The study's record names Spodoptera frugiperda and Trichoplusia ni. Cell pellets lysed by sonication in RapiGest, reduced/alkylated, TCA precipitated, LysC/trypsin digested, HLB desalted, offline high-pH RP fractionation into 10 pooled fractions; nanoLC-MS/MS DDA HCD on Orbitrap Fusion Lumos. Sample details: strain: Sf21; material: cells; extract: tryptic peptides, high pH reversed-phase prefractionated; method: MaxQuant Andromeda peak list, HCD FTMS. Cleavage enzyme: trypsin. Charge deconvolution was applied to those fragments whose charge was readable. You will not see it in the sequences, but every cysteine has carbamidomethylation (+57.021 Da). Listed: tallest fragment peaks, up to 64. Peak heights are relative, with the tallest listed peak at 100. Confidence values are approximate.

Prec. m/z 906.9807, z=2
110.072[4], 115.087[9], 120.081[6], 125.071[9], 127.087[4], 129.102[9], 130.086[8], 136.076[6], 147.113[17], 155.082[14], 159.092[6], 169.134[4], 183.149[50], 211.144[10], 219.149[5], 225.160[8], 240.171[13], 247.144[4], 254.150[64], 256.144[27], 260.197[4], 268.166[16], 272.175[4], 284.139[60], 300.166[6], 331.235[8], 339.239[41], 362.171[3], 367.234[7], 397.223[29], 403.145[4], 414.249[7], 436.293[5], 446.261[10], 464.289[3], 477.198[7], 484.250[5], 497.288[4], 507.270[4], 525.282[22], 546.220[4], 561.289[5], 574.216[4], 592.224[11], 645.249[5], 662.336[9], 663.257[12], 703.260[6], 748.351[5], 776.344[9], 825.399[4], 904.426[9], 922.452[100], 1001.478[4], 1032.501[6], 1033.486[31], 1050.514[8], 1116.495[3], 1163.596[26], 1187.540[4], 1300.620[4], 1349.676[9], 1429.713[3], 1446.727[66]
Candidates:
1. VGPLPWLQPYTDDAIK, 0.99
Modifications: none
Calculated mass: 1811.9458 Da
Matched intensity: 82%
Bonds covered: 13 of 15
Order not shown by the fragments: V1-P3
Fragment matches: y8 = 922.452; y12 = 1446.727; b3 = 254.150; int PW = 284.139; int PL-CO = 183.149; a4 = 339.239; y9-NH3 = 1033.486; int LPW = 397.223; int PW-CO = 256.144; y10 = 1163.596; int PWLQ = 525.282; y1 = 147.113; int GPL = 268.166; int GP = 155.082; int PYTDD = 592.224; y4 = 446.261; int PL = 211.144; y11 = 1349.676; a2 = 129.102; y6 = 662.336; y1-NH3 = 130.086; y9 = 1050.514; y3 = 331.235; int PYTD = 477.198; b4 = 367.234; Imm-Y = 136.076; y9-H2O = 1032.501; Imm-W = 159.092; y5 = 561.289; a5 = 436.293; y2 = 260.197; int GP-CO = 127.087; int TDDA = 403.145; y7 = 825.399; int PYT = 362.171; y12-NH3 = 1429.713; b5 = 464.289